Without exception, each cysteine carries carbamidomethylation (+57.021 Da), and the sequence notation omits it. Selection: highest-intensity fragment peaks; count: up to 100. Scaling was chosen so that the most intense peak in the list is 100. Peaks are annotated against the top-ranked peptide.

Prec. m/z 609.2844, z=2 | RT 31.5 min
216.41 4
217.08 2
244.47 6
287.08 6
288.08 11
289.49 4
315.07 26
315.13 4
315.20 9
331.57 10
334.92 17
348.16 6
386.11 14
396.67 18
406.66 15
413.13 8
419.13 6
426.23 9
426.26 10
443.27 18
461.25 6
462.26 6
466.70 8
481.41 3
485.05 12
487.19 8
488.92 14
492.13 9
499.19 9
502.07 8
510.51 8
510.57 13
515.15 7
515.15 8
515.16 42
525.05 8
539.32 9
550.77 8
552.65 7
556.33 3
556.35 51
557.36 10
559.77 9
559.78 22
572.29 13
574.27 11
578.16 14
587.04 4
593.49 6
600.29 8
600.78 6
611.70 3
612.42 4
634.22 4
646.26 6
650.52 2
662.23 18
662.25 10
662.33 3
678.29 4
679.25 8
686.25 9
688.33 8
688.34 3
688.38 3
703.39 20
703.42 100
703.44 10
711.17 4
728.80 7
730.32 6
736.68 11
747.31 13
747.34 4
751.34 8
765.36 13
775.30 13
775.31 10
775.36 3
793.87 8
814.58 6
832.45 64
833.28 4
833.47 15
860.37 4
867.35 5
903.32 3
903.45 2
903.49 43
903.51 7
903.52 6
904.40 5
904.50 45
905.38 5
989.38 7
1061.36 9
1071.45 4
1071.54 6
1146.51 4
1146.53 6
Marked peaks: a(2) (287.08), b(2) (315.07), y(3) (315.20), b(3) (386.11), y(4)-NH3 (426.23), y(4) (443.27), b(4) (515.15), y(5)-NH3 (539.32), y(5) (556.35), p-NH3²⁺ (600.78), a(5) (634.22), b(5) (662.23), y(6) (703.42), a(6) (747.31), b(6) (775.31), y(7) (832.45), y(8) (903.49), b(9) (1071.45), y(9) (1146.53)
Suggested sequence: AY(ph)AEFLQPAK
Chance of being right: 99%
Error: +1.1 ppm | Backbone bonds with an ion: 8 of 9 | Organism: Homo sapiens | Measured neutral mass: 1216.554 Da | Stretches of unproven order: P8-A9

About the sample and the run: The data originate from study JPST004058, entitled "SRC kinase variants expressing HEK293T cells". Sample organism: Homo sapiens. Sample conditions: strain: HEK293T; material: cell lysate; extract: TiO2 phosphopeptide enrichment. Cleavage enzyme: trypsin.